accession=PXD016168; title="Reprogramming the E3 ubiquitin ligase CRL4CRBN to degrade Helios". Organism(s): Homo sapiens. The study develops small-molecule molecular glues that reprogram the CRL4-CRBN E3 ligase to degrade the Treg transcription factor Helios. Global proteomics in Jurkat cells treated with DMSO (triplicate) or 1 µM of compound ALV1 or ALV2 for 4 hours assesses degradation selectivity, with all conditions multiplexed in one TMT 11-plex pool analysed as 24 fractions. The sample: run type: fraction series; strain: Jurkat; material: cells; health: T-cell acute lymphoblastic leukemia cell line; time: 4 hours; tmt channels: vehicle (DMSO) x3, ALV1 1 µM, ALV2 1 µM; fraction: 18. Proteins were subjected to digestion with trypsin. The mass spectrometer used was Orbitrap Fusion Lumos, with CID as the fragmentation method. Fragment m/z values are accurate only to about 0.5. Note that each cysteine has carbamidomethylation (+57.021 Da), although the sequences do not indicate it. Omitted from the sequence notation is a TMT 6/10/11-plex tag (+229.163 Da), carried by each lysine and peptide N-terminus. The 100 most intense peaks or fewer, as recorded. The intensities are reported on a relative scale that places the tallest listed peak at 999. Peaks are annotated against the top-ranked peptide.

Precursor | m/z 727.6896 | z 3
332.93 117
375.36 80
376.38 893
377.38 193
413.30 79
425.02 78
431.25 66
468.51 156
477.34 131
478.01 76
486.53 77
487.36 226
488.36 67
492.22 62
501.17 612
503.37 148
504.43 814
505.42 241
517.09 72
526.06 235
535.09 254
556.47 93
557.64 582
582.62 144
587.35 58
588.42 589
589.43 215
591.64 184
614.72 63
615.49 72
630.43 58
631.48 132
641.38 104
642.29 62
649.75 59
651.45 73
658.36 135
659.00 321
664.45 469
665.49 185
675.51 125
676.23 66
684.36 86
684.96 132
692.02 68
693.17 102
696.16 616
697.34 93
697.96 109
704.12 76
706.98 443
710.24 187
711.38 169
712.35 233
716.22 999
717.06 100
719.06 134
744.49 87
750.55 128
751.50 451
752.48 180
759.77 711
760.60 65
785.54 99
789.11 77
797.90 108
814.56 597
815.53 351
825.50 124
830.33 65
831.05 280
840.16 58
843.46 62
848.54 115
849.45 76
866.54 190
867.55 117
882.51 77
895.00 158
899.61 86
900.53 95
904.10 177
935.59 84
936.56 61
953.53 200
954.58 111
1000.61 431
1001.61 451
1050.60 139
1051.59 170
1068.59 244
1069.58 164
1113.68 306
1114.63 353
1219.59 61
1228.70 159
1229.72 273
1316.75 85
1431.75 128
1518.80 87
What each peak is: 376.38 -> y1, 504.43 -> y2, 664.45 -> y3, 332.93 -> y3²⁺, 751.50 -> y4, 866.54 -> y5, 953.53 -> y6, 477.34 -> y6²⁺, 1068.59 -> y7, 535.09 -> y7²⁺, 591.64 -> y8²⁺, 684.36 -> y9²⁺, 487.36 -> b2, 588.42 -> b3, 814.56 -> b5, 1000.61 -> b6, 1113.68 -> b7, 557.64 -> b7²⁺, 1228.70 -> b8, 658.36 -> b9²⁺, 716.22 -> b10²⁺, 759.77 -> b11²⁺, 1050.60 -> y7-H2O, 1051.59 -> y7-NH3, 675.51 -> y9-H2O²⁺, 706.98 -> b10-H2O²⁺, 750.55 -> b11-H2O²⁺, 377.38 -> y1+i, 488.36 -> b2+i, 505.42 -> y2+i, 589.43 -> b3+i, 665.49 -> y3+i, 752.48 -> y4+i, 815.53 -> b5+i, 867.55 -> y5+i, 954.58 -> y6+i, 1069.58 -> y7+i
Proposed peptides:
- QETPEWLDSDSCQK	high, 99%
Molecular formula: C87[13C]8H147N21[15N]2O33S | Calculated mass: 2180.0461 Da | Cleavages seen: 11 of 13 | Species: Homo sapiens | Residues whose order the peaks leave open: Q1-E2, P4-E5